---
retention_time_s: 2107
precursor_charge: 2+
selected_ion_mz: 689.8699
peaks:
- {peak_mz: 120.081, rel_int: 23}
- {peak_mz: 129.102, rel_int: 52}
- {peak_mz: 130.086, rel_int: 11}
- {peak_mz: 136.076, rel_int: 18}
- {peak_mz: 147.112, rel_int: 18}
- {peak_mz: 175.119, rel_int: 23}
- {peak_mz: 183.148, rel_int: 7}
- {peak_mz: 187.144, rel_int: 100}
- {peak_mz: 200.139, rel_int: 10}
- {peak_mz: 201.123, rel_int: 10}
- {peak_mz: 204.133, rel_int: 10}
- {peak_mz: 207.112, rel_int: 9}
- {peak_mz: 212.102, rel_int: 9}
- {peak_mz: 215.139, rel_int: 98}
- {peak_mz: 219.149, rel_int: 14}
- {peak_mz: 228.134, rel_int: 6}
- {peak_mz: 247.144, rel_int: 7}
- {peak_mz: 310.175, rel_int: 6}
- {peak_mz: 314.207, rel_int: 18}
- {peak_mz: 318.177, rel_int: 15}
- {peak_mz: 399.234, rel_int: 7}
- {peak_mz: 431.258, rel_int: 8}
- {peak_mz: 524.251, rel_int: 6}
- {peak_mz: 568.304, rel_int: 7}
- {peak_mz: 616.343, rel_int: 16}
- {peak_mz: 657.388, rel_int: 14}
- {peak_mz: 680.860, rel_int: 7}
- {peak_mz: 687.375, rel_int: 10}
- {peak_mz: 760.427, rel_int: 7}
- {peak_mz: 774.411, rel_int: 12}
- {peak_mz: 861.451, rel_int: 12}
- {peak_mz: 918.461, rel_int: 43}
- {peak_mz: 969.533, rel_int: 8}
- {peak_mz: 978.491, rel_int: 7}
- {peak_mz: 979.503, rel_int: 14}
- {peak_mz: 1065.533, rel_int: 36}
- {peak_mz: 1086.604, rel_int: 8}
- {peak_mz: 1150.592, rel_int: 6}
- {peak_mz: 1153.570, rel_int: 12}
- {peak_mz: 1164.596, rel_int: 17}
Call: TIVFGSSAGQINGK [confident]
Modified residues: none
Formula: C60H99N17O20
Calculated monoisotopic mass: 1377.7252 Da
Error: +0.0 ppm
Matched intensity: 75%
Bonds covered: 11 of 13
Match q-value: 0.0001
Measured neutral mass: 1377.725 Da
Peak assignments:
mz,ion
147.112,y1
204.133,y2
318.177,y3
431.258,y4
616.343,y6
687.375,y7
774.411,y8
861.451,y9
918.461,y10
1065.533,y11
1164.596,y12
215.139,b2
314.207,b3
129.102,y1-18
130.086,y1-17
187.144,a2
680.860,precursor-18^2+
200.139,int. IN-28
219.149,int. VF-28
228.134,int. IN
247.144,int. VF
120.081,Imm-F

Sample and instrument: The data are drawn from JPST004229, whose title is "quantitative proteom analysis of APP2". Organism(s): Arabidopsis thaliana. The study examines how Rubisco large subunit (RbcL) in Arabidopsis is processed at its N-terminus by chloroplast aminopeptidases (MetAP1C, AMPP2) and the acetyltransferase GNAT7. It asks how disrupting this pathway affects Rubisco assembly, stimulation and stability. This dataset is a quantitative proteome analysis related to AMPP2. The protease used was trypsin. The mass spectrometer used was Orbitrap Exploris 480, with HCD as the fragmentation method.